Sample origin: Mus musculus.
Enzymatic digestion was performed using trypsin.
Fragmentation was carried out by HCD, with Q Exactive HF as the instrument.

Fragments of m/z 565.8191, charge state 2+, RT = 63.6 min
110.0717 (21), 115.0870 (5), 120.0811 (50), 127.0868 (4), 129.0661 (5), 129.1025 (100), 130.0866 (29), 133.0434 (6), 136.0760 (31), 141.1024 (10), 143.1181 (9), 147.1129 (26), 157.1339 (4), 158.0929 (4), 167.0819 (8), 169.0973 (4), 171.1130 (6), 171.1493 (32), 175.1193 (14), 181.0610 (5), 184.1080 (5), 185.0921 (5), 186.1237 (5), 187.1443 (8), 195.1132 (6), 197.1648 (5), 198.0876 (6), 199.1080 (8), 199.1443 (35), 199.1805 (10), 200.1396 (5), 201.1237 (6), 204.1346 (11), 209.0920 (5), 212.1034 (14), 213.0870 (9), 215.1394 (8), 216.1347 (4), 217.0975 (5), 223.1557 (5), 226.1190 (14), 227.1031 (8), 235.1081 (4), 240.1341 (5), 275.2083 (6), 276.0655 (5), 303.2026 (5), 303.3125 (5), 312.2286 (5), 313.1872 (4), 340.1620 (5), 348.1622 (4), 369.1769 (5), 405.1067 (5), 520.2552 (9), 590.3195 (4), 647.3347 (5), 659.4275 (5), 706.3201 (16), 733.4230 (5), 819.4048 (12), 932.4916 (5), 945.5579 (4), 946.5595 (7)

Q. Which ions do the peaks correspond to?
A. {"147.1129": "y1 +K", "204.1346": "y2 +G", "303.2026": "y3 +V", "520.2552": "y5 +GC(cam)", "706.3201": "y7 +GE", "819.4048": "y8 +L", "932.4916": "y9 +L", "199.1443": "b2 +VV", "312.2286": "b3 +L", "129.1025": "y1-H2O", "130.0866": "y1-NH3", "186.1237": "y2-H2O", "171.1493": "a2", "133.0434": "immonium C(cam)"}

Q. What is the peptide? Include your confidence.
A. VVLLGEGC(cam)VGK (very strong)

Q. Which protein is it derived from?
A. Ras-related protein Rab-21 (Rab21, P35282), residues 20 to 30.

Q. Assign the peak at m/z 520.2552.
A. What appears at m/z 520.2552 is y5, namely the last 5 residues (GCVGK), charge 1+.

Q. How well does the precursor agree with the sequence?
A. Since the calculated m/z is 565.8155, the error works out to +6.3 ppm.

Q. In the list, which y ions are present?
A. y1, y2, y3, y5, y7, y8 and y9.